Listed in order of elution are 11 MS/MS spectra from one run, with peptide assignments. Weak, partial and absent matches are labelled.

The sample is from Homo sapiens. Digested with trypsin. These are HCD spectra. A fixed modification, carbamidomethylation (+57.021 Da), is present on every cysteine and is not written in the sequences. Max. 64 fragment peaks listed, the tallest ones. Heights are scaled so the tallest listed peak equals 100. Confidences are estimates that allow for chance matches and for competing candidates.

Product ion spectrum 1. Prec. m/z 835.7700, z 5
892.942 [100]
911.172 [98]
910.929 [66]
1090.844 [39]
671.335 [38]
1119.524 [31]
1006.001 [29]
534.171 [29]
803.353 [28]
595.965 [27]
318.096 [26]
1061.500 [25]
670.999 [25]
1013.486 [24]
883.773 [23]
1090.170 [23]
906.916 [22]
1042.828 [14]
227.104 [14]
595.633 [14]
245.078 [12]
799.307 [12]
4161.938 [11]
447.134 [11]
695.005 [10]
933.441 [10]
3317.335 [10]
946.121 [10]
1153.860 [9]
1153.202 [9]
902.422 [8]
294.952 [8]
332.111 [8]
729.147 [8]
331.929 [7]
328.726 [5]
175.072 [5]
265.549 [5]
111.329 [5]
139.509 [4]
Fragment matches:
m/z 892.942: y15++
m/z 595.633: y15+++
m/z 1006.001: y17++ +PE
m/z 670.999: y17+++
m/z 946.121: y25+++
m/z 1013.486: y27+++ +SD
m/z 1061.500: y29+++ +GS
m/z 1119.524: y31+++ +SS
m/z 1153.202: y32+++ +T
m/z 318.096: b3 +SDD
m/z 447.134: b4 +E
m/z 534.171: b5 +S
m/z 175.072: a2
m/z 332.111: internal-DES
m/z 595.965: y15+++ 13C
m/z 671.335: y17+++ 13C
Suggested sequence: SDDESPSTSSGSSDADQ(deam)RDPAAPEPEEQEERKPSATQQK (toss-up); or SDDESPSTSSGSSDADQRDPAAPEPEEQEERKPSATQQK isolated at M+1 (long shot)
A deamidated peptide is hard to tell from a heavier isotope of the unmodified one.
Species: Homo sapiens

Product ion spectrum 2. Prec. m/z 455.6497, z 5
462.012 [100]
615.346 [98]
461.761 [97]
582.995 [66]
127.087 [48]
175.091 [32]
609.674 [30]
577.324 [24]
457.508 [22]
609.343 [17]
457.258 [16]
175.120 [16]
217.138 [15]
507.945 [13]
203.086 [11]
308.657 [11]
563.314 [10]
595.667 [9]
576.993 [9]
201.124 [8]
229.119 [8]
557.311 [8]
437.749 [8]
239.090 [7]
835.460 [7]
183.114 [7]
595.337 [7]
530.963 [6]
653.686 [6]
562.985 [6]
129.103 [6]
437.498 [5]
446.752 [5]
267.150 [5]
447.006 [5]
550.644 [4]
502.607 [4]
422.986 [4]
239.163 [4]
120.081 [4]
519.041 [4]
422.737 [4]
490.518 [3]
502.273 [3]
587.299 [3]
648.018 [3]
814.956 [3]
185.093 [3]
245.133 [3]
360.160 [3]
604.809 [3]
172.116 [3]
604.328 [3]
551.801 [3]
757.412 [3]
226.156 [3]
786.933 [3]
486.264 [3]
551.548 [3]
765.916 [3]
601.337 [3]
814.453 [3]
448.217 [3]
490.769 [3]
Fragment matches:
m/z 175.120: y1 +R
m/z 507.945: y12+++
m/z 550.644: y13+++ +K
m/z 582.995: y14+++ +P
m/z 615.346: y15+++ +P
m/z 653.686: y16+++ +D
m/z 203.086: b2 +AM
m/z 175.091: a2
m/z 360.160: internal-MLD
Suggested sequence: AMLDPPKPSRGPWRQPERR (very likely)
Calculated monoisotopic mass: 2273.1964 Da
Mass error: +6.9 ppm
Species: Homo sapiens

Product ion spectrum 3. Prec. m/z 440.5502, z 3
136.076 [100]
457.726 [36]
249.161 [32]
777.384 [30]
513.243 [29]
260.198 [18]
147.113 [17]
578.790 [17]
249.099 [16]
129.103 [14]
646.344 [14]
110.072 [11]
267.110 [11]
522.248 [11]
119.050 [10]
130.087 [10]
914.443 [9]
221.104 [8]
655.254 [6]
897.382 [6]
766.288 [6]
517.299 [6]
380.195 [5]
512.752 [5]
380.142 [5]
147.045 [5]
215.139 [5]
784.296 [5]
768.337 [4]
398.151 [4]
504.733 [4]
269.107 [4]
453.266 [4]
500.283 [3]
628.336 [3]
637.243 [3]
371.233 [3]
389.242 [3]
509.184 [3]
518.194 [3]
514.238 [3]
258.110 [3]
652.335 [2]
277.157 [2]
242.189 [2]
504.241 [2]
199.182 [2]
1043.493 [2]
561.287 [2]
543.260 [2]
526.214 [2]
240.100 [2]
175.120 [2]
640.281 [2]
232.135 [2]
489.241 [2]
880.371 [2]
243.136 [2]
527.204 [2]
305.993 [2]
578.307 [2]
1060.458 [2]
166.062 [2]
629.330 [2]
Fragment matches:
m/z 147.113: y1 +K
m/z 260.198: y2 +L
m/z 389.242: y3 +E
m/z 517.299: y4 +Q
m/z 646.344: y5 +E
m/z 777.384: y6 +M
m/z 914.443: y7 +H
m/z 457.726: y7++
m/z 1043.493: y8 +Q(deam)
m/z 522.248: y8++
m/z 578.790: y9++ +I
m/z 277.157: b2 +YI
m/z 543.260: b4 +Q(deam)H
m/z 129.103: y1-H2O
m/z 130.087: y1-NH3
m/z 242.189: y2-H2O
m/z 371.233: y3-H2O
m/z 628.336: y5-H2O
m/z 380.195: y6-H2O++
m/z 513.243: y8-H2O++
m/z 249.161: a2
m/z 215.139: internal-IQ(deam)-CO
m/z 240.100: internal-EQ-H2O
m/z 243.136: internal-IQ(deam)
m/z 258.110: internal-EQ
m/z 267.110: internal-Q(deam)H
m/z 269.107: internal-HM
m/z 398.151: internal-Q(deam)HM
m/z 518.194: internal-MEQE
m/z 526.214: internal-HMEQ
m/z 110.072: immonium H
m/z 136.076: immonium Y
Suggested sequence: YIQ(deam)HMEQELK (near certain)
Calculated monoisotopic mass: 1318.6227 Da
Mass error: +4.6 ppm
Species: Homo sapiens

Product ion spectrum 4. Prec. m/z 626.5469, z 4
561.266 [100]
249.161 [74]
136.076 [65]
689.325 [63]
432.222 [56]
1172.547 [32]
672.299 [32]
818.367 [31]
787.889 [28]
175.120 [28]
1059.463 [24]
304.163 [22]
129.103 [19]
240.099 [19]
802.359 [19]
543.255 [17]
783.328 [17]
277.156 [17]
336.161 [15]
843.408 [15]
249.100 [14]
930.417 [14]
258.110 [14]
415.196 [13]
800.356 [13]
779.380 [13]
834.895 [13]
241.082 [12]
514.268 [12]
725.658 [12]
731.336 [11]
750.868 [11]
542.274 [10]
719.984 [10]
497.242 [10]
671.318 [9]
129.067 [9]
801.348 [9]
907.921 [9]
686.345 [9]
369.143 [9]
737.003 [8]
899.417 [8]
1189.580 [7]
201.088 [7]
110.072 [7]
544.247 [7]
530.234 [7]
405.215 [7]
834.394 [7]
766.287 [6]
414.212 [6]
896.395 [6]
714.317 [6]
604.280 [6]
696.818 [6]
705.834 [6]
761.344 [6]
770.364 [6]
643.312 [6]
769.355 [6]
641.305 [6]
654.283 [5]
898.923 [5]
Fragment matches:
m/z 175.120: y1 +R
m/z 304.163: y2 +E
m/z 432.222: y3 +Q
m/z 561.266: y4 +E
m/z 689.325: y5 +Q
m/z 818.367: y6 +E
m/z 277.156: b2 +YI
m/z 405.215: b3 +Q
m/z 542.274: b4 +H
m/z 802.359: b6 +ME
m/z 930.417: b7 +Q
m/z 1059.463: b8 +E
m/z 530.234: b8++
m/z 1172.547: b9 +L
m/z 686.345: b11++ +KA
m/z 750.868: b12++ +Q(deam)
m/z 779.380: b13++ +G
m/z 843.408: b14++ +Q
m/z 907.921: b15++ +E
m/z 414.212: y3-H2O
m/z 415.196: y3-NH3
m/z 543.255: y4-H2O
m/z 671.318: y5-H2O
m/z 672.299: y5-NH3
m/z 336.161: y5-H2O++
m/z 800.356: y6-H2O
m/z 801.348: y6-NH3
m/z 770.364: b13-H2O++
m/z 834.394: b14-H2O++
m/z 834.895: b14-NH3++
m/z 898.923: b15-H2O++
m/z 899.417: b15-NH3++
m/z 249.161: a2
m/z 201.088: internal-AQ(deam)
m/z 240.099: internal-EQ-H2O
m/z 258.110: internal-EQ
m/z 110.072: immonium H
m/z 136.076: immonium Y
Suggested sequence: YIQHMEQELKAQ(deam)GQEQEQER (near certain)
Calculated monoisotopic mass: 2502.1445 Da
Mass error: +5.6 ppm
Species: Homo sapiens

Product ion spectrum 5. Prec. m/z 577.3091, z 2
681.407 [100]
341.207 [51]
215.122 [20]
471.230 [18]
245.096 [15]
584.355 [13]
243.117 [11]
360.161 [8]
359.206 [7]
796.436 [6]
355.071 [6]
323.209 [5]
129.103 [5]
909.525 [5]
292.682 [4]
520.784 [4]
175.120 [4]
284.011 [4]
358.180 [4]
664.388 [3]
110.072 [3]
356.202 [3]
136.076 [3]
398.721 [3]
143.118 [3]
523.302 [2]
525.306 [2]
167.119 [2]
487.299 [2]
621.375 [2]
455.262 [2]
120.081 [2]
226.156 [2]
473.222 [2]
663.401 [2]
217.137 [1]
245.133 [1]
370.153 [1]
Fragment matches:
m/z 175.120: y1 +R
m/z 359.206: y3 +PS
m/z 487.299: y4 +K
m/z 584.355: y5 +P
m/z 292.682: y5++
m/z 681.407: y6 +P
m/z 341.207: y6++
m/z 796.436: y7 +D
m/z 398.721: y7++
m/z 909.525: y8 +L
m/z 455.262: y8++
m/z 520.784: y9++ +M
m/z 245.096: b2 +(ac)-AM
m/z 358.180: b3 +L
m/z 663.401: y6-H2O
m/z 664.388: y6-NH3
m/z 217.137: internal-ML-CO
m/z 226.156: internal-PK
m/z 245.133: internal-ML
m/z 323.209: internal-PPK
m/z 360.161: internal-MLD
Suggested sequence: (ac)-AMLDPPKPSR (near certain)
Calculated monoisotopic mass: 1152.5961 Da
Mass error: +6.5 ppm
Species: Homo sapiens

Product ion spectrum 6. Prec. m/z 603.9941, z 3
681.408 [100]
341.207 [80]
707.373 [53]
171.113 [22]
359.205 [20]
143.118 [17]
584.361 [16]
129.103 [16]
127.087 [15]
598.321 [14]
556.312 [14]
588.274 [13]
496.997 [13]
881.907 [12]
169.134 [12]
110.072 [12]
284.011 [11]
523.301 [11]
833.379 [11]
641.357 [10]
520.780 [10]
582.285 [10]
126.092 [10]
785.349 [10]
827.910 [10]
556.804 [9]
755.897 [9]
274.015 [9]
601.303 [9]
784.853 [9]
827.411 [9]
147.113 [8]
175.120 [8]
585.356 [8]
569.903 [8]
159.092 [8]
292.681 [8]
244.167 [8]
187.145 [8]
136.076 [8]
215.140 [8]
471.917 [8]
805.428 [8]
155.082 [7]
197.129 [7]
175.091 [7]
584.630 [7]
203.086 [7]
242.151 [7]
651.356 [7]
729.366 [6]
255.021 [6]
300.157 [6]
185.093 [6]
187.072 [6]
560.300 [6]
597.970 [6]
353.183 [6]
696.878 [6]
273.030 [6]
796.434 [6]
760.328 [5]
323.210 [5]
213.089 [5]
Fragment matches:
m/z 175.120: y1 +R
m/z 359.205: y3 +PS
m/z 292.681: y5++ +PK
m/z 681.408: y6 +P
m/z 341.207: y6++
m/z 796.434: y7 +D
m/z 520.780: y9++ +ML
m/z 641.357: y11++ +K(ac)A
m/z 171.113: b2 +LG
m/z 300.157: b3 +E
m/z 696.878: y12-NH3++
m/z 143.118: a2
m/z 598.321: prec-NH3+++
m/z 175.091: internal-AM-CO
m/z 185.093: internal-PS
m/z 187.072: internal-GE
m/z 203.086: internal-AM
m/z 213.089: internal-DP
m/z 242.151: internal-K(ac)A
m/z 323.210: internal-PPK
m/z 126.092: immonium K(ac)-NH3
Suggested sequence: LGETQK(ac)AMLDPPKPSR (likely); or (ac)-LGETQKAMLDPPKPSR (long shot)
These differ only in where the modification sits.
Species: Homo sapiens

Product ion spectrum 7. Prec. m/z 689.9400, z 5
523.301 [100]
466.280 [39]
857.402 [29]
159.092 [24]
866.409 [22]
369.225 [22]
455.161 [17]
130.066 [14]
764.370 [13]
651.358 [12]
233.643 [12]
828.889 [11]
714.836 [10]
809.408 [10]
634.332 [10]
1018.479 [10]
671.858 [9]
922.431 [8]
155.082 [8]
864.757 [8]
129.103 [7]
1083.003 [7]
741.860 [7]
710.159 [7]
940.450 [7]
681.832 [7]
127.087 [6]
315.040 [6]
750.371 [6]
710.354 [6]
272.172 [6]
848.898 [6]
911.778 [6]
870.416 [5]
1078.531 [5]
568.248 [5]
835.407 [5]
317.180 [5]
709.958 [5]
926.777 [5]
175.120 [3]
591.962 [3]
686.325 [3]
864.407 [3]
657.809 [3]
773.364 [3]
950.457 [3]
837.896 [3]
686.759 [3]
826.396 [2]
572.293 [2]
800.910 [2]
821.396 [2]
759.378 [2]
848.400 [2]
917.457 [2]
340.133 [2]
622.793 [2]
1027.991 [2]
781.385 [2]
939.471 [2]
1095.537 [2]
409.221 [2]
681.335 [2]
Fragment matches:
m/z 175.120: y1 +R
m/z 272.172: y2 +P
m/z 369.225: y3 +P
m/z 466.280: y4 +P
m/z 233.643: y4++
m/z 523.301: y5 +G
m/z 651.358: y6 +Q
m/z 1078.531: y10
m/z 809.408: y15++
m/z 572.293: y16+++ +P
m/z 940.450: b8
m/z 773.364: b14++
m/z 837.896: b15++ +E
m/z 866.409: b16++ +G
m/z 870.416: b25+++
m/z 634.332: y6-NH3
m/z 800.910: y15-NH3++
m/z 340.133: b3-H2O
m/z 455.161: b4-H2O
m/z 568.248: b5-H2O
m/z 922.431: b8-H2O
m/z 622.793: b11-NH3++
m/z 714.836: b13-H2O++
m/z 764.370: b14-H2O++
m/z 828.889: b15-H2O++
m/z 857.402: b16-H2O++
m/z 1018.479: b19-H2O++
m/z 1083.003: b20-H2O++
m/z 127.087: internal-GP-CO
m/z 155.082: internal-GP
m/z 159.092: immonium W
Suggested sequence: EPMDLKPEPHSQGVEGPPQEKGPGSWQGPPPR (very likely)
Calculated monoisotopic mass: 3444.6521 Da
Mass error: +3.3 ppm
Species: Homo sapiens

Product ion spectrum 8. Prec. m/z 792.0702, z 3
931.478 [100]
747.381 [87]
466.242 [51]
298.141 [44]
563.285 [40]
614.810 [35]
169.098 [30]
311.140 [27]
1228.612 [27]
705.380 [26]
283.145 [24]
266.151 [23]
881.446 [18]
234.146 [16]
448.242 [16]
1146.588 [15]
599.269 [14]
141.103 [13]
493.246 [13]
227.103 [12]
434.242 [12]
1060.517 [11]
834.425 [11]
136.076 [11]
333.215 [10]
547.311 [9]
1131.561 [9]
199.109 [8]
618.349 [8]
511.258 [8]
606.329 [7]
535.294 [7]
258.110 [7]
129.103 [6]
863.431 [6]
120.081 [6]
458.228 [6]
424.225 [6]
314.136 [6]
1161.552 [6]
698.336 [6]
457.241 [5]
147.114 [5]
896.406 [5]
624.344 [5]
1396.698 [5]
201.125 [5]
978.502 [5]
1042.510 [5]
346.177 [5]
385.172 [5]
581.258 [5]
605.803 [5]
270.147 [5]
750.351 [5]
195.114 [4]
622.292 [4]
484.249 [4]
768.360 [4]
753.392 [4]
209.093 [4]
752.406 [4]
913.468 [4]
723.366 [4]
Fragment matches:
m/z 147.114: y1 +K
m/z 234.146: y2 +S
m/z 333.215: y3 +V
m/z 448.242: y4 +D
m/z 547.311: y5 +V
m/z 618.349: y6 +A
m/z 705.380: y7 +S
m/z 834.425: y8 +E
m/z 931.478: y9 +P
m/z 466.242: y9++
m/z 1060.517: y10 +E
m/z 1131.561: y11 +A
m/z 1228.612: y12 +P
m/z 614.810: y12++
m/z 1396.698: y14 +PA
m/z 747.381: y15++ +P
m/z 311.140: b2 +YF
m/z 424.225: b3 +I
m/z 511.258: b4 +S
m/z 624.344: b5 +L
m/z 753.392: b6 +Q(deam)
m/z 881.446: b7 +Q
m/z 978.502: b8 +P
m/z 1146.588: b10 +PA
m/z 129.103: y1-H2O
m/z 913.468: y9-H2O
m/z 457.241: y9-H2O++
m/z 1042.510: y10-H2O
m/z 605.803: y12-H2O++
m/z 493.246: b4-H2O
m/z 606.329: b5-H2O
m/z 863.431: b7-H2O
m/z 283.145: a2
m/z 141.103: internal-PA-CO
m/z 169.098: internal-PA
m/z 195.114: internal-PP
m/z 199.109: internal-EP-CO
m/z 201.125: internal-IS
m/z 209.093: internal-EP-H2O
m/z 227.103: internal-EP
m/z 258.110: internal-Q(deam)Q
m/z 266.151: internal-PPA
m/z 298.141: internal-PAE
m/z 314.136: internal-PES
m/z 385.172: internal-PESA
m/z 434.242: internal-PPAPA
m/z 458.228: internal-SLQ(deam)Q
m/z 563.285: internal-PPAPAE
m/z 599.269: internal-PESAVD
m/z 120.081: immonium F
m/z 136.076: immonium Y
Suggested sequence: YFISLQ(deam)QPPAPAEPESAVDVSK (likely); or YFISLQQ(deam)PPAPAEPESAVDVSK (long shot)
These differ only in where the modification sits.
Species: Homo sapiens

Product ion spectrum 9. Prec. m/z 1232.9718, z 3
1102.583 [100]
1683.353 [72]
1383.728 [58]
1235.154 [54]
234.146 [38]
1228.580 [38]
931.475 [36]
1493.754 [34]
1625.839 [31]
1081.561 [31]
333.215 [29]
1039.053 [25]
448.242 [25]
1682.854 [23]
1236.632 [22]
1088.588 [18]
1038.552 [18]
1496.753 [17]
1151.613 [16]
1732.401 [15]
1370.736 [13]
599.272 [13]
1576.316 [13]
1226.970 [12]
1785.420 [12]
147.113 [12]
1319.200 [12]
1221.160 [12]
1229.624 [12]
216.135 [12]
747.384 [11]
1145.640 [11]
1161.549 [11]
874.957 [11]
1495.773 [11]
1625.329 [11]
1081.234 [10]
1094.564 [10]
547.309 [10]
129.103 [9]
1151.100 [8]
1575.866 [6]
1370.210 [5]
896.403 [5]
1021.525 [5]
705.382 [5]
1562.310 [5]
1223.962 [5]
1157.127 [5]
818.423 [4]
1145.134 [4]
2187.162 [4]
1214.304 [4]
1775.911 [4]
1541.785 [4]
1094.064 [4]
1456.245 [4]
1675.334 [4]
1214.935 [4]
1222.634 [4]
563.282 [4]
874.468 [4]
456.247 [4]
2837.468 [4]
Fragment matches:
m/z 147.113: y1 +K
m/z 234.146: y2 +S
m/z 333.215: y3 +V
m/z 448.242: y4 +D
m/z 547.309: y5 +V
m/z 705.382: y7 +SA
m/z 931.475: y9 +PE
m/z 1493.754: y15
m/z 747.384: y15++
m/z 456.247: b5
m/z 874.468: b15++
m/z 1038.552: b18++ +SLQ
m/z 1102.583: b19++ +Q
m/z 1151.100: b20++ +P
m/z 1235.154: b22++ +PA
m/z 1319.200: b24++ +PA
m/z 1383.728: b25++ +E
m/z 1496.753: b27++ +PE
m/z 1625.329: b30++ +SAV
m/z 1682.854: b31++ +D
m/z 1732.401: b32++ +V
m/z 1775.911: b33++ +S
m/z 129.103: y1-H2O
m/z 216.135: y2-H2O
m/z 1456.245: y26-NH3++
m/z 1094.064: b19-NH3++
m/z 1226.970: prec-H2O+++
m/z 563.282: internal-PPAPAE
m/z 599.272: internal-PESAVD
m/z 1039.053: b18++ 13C
m/z 1094.564: b19-NH3++ 13C
m/z 1625.839: b30++ 13C
m/z 1683.353: b31++ 13C
Suggested sequence: GGIIDLEAERNRYFISLQQPPAPAEPESAVDVSK (very likely)
Calculated monoisotopic mass: 3695.8795 Da
Mass error: +3.8 ppm
Species: Homo sapiens

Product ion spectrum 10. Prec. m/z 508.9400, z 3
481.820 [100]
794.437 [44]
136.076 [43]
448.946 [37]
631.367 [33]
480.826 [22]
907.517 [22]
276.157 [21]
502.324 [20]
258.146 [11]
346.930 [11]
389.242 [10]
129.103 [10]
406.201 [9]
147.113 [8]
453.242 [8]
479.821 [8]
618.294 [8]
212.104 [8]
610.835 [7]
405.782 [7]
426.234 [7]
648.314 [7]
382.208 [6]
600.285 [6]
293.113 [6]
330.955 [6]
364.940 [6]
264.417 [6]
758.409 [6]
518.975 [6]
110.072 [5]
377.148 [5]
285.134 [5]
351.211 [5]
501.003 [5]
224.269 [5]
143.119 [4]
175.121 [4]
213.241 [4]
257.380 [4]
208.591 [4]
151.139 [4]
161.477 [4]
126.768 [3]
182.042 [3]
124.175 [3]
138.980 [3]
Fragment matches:
m/z 147.113: y1 +K
m/z 276.157: y2 +E
m/z 389.242: y3 +I
m/z 502.324: y4 +L
m/z 631.367: y5 +E
m/z 794.437: y6 +Y
m/z 907.517: y7 +L
m/z 618.294: b7
m/z 129.103: y1-H2O
m/z 258.146: y2-H2O
m/z 382.208: b5-H2O
m/z 453.242: b6-H2O
m/z 600.285: b7-H2O
m/z 293.113: internal-YE
m/z 377.148: internal-GTAM(ox)
m/z 406.201: internal-LYE
m/z 136.076: immonium Y
Suggested sequence: AGLGTAM(ox)LYELIEK (near certain)
Calculated monoisotopic mass: 1523.7905 Da
Mass error: +5.0 ppm
Species: Homo sapiens

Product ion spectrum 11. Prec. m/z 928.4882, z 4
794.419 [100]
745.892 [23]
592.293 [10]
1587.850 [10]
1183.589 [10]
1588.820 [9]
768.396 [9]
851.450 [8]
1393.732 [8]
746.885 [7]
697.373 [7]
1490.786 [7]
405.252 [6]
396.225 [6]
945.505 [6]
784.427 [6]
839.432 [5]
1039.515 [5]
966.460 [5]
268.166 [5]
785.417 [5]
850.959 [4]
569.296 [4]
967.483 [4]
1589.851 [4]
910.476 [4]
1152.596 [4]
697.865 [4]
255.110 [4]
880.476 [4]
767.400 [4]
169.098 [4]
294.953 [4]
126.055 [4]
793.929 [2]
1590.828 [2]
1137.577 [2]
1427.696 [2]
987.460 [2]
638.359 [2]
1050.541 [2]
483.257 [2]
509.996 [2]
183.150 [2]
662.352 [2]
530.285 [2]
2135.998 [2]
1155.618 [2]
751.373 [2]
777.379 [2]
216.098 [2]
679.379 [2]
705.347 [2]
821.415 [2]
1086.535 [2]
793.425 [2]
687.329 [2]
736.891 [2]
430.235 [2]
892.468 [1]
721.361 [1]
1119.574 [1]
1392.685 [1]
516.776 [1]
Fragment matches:
m/z 987.460: y8
m/z 1086.535: y9 +V
m/z 1183.589: y10 +P
m/z 592.293: y10++
m/z 1393.732: y12 +PL
m/z 697.373: y12++
m/z 1490.786: y13 +P
m/z 745.892: y13++
m/z 1587.850: y14 +P
m/z 794.419: y14++
m/z 850.959: y15++ +L
m/z 768.396: b8
m/z 839.432: b9 +A
m/z 910.476: b10 +A
m/z 1039.515: b11 +E
m/z 1152.596: b12 +L
m/z 1427.696: b15 +STS
m/z 736.891: y13-H2O++
m/z 785.417: y14-H2O++
m/z 255.110: b3-H2O
m/z 751.373: b8-NH3
m/z 821.415: b9-H2O
m/z 892.468: b10-H2O
m/z 169.098: internal-PA
m/z 216.098: internal-SQ
m/z 268.166: internal-PAV
m/z 396.225: internal-PAVQ
m/z 405.252: internal-LPPP
m/z 430.235: internal-QSTL
m/z 483.257: internal-PAVQS
Suggested sequence: GSQPPSTLAAELSTSPAVQSTLPPPLPVATQ(deam)HICEK (very likely)
Calculated monoisotopic mass: 3709.8873 Da
Mass error: +9.8 ppm
Species: Homo sapiens